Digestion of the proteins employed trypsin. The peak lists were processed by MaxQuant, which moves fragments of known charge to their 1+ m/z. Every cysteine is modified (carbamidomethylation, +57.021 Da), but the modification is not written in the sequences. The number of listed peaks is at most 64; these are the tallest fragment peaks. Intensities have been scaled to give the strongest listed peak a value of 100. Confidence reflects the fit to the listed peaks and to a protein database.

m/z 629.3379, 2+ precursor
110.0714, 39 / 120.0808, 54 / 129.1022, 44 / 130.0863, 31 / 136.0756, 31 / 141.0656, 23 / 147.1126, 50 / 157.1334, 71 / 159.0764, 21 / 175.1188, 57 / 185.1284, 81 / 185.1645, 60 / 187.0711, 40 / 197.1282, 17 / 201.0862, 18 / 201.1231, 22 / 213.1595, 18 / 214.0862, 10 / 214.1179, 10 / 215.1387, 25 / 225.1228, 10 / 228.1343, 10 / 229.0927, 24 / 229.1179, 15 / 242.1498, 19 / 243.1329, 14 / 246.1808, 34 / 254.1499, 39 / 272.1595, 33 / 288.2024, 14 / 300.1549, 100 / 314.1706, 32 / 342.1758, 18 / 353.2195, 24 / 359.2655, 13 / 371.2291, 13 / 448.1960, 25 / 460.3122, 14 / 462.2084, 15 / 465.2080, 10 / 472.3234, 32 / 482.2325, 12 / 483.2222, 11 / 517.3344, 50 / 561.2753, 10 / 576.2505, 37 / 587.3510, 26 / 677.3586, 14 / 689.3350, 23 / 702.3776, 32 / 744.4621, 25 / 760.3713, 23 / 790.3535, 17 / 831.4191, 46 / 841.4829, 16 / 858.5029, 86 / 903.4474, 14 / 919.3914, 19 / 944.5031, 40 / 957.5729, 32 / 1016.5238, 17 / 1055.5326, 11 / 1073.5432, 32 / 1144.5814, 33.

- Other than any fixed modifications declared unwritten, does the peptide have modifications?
  No, there is none to report.

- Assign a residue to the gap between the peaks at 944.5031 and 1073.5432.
  Difference 129.0401, in line with glutamate (E) (residue mass 129.0426).

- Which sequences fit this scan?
  IAELEDDLALR
Probability correct: 99%

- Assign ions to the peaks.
  157.13 a2+
175.12 y1+
185.13 b2+
288.20 y2+
300.15 internal DLA
314.17 b3+
472.32 y4+
587.35 y5+
702.38 y6+
831.42 y7+
944.50 y8+
1055.53 y9-H2O+
1073.54 y9+
1144.58 y10+

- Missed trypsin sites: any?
  None were missed.

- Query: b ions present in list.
  b2 and b3.

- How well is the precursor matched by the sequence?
  The calculated m/z comes out at 629.3379, for an error of 0.0 ppm.

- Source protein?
  SFRICE_011331 (SFRICE_011331, A0A2H1WQ29, Spodoptera frugiperda), residues 794 to 804 (other genes whose proteins hold it: 2).